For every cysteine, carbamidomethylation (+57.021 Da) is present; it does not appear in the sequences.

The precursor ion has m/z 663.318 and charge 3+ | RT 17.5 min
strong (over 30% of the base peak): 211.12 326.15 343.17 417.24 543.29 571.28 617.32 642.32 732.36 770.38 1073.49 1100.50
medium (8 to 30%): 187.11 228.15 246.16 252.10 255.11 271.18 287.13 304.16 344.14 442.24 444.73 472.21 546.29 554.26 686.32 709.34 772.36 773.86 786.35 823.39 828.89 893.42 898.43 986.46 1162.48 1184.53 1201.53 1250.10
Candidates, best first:
1. ARDVEAQQSDRDAEIER - 0.99
PTMs: none
Molecular formula: C78H130N28O33
Calculated mass: 1986.9355 Da
Backbone bonds with an ion: 13 of 16
Species: Leishmania mexicana
Measured neutral mass: 1986.932 Da
Order taken from the database: A1-R2, S9-D10, E16-R17
Interpreted peaks:
* 304.16 = y2
* 417.24 = y3
* 546.29 = y4
* 617.32 = y5
* 732.36 = y6
* 444.73 = y7++
* 709.34 = y12++
* 773.86 = y13++
* 823.39 = y14++
* 228.15 = b2
* 343.17 = b3
* 442.24 = b4
* 571.28 = b5
* 642.32 = b6
* 770.38 = b7
* 898.43 = b8
* 1100.50 = b10
* 686.32 = b12++
* 786.35 = b14++
* 287.13 = y2-NH3
* 986.46 = y8-NH3
* 1073.49 = y9-NH3
* 1201.53 = y10-NH3
* 211.12 = b2-NH3
* 326.15 = b3-NH3
* 554.26 = b5-NH3
* 543.29 = a5
* 344.14 = int DVE
* 472.21 = int RDAE

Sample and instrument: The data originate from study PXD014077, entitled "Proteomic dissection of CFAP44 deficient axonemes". Derived from Leishmania mexicana MHOM/GT/2001/U1103. Experimental condition: strain: MHOM/GT/2001/U1103 Cas9 T7; material: flagellar skeletons (axonemes) of promastigotes; genotype: parental (Cas9 T7); extract: detergent- and salt-insoluble flagellar skeleton fraction. Cleaved with trypsin. Acquisition details: instrument Q Exactive, fragmentation HCD.